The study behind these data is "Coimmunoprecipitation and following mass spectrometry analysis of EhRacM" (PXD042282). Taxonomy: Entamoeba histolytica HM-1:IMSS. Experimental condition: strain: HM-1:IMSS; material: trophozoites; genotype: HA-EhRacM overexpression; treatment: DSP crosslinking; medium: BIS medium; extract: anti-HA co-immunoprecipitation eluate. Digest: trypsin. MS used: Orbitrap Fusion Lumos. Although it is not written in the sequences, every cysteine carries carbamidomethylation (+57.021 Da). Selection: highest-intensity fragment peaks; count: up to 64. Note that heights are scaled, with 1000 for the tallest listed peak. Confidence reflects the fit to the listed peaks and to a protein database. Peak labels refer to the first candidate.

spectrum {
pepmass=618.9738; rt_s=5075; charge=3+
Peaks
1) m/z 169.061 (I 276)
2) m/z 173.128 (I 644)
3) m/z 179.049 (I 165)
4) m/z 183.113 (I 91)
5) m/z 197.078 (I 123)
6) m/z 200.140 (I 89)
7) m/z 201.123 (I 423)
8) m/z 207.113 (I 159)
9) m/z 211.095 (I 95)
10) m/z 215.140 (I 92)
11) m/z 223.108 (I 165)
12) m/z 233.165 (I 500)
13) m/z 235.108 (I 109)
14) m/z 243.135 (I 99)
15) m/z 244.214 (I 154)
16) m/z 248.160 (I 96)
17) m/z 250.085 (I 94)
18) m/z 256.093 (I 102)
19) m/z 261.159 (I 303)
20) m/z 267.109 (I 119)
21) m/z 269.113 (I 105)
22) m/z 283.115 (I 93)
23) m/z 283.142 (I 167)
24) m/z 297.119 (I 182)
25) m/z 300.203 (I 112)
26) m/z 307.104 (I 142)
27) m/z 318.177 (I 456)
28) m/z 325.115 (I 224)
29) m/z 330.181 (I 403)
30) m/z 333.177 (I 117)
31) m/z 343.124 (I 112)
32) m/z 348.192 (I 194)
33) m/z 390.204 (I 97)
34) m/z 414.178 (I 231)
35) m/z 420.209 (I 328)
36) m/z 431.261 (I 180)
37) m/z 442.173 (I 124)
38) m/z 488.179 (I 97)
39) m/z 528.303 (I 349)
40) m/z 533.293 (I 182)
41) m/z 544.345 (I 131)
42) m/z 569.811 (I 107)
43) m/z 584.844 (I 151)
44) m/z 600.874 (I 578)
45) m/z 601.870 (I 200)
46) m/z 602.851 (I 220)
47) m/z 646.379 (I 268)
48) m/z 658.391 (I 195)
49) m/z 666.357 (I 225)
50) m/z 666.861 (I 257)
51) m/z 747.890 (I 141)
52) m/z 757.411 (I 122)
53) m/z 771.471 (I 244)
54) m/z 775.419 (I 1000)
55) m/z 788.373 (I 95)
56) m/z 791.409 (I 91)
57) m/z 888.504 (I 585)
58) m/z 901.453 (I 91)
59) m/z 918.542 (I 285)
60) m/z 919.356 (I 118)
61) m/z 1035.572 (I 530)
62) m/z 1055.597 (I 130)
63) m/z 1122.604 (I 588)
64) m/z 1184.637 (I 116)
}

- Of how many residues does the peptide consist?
  Peptide length = 16 residues.

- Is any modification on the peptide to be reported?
  None to report.

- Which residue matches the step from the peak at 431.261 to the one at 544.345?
  Gap of 113.084 observed, consistent with residue mass 113.084 for leucine or isoleucine (L/I).

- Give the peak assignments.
  y(3) = 318.177, y(9)++ = 528.303, y(2) = 261.159, y(8) = 918.542, b(2)-H2O = 169.061, y(11)++ iso1 = 666.861, y(7) = 771.471, internal FEH = 414.178, y(11)++ = 666.357, y(6) = 658.391, y(4) = 431.261, y(12)++ = 747.890, y(5) = 544.345, y(9) = 1055.597, b(8)-H2O = 919.356, y(10) = 1184.637, b(4)-H2O = 343.124, b(3)-H2O = 256.093, y(13)++ = 791.409

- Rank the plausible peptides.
  1) EGSSYFEHFLNLLGNK, 0.99
Further peaks fit a co-eluting peptide: ISFIELLSGEK (2+), giving b(2) = 201.123, y(3) = 333.177, b(3) = 348.192, y(4) = 420.209, y(5) = 533.293, y(6) = 646.379, y(7) = 775.419, y(8) = 888.504, y(9) = 1035.572, y(10) = 1122.604